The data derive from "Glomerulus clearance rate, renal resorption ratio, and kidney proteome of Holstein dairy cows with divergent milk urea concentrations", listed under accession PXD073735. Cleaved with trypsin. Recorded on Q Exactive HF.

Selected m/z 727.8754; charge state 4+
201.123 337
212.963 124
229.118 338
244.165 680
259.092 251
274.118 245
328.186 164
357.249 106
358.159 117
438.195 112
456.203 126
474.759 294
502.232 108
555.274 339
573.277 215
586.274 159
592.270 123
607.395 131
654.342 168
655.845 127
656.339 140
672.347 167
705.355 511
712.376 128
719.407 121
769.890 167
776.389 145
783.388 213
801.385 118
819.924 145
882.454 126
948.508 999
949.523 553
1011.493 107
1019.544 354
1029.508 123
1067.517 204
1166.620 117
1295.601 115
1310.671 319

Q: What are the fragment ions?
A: 244.165 (y2), 357.249 (y3), 607.395 (y5), 948.508 (y8), 474.759 (y8 2+), 1019.544 (y9), 1166.620 (y10), 1310.671 (y12), 655.845 (y12 2+), 712.376 (y13 2+), 769.890 (y14 2+), 573.277 (b6), 672.347 (b7), 801.385 (b8), 1029.508 (b10), 456.203 (b5-H2O), 555.274 (b6-H2O), 654.342 (b7-H2O), 783.388 (b8-H2O), 882.454 (b9-H2O), 1011.493 (b10-H2O), 201.123 (internal-TV), 229.118 (internal-VE), 259.092 (internal-EE), 328.186 (internal-VVE), 358.159 (internal-EVE), 592.270 (internal-PEDIH), 705.355 (internal-PEDIHI)

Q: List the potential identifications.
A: AAETTVVEVEEIVDIGSFAPEDIHIPK
Estimated confidence: confident, 99%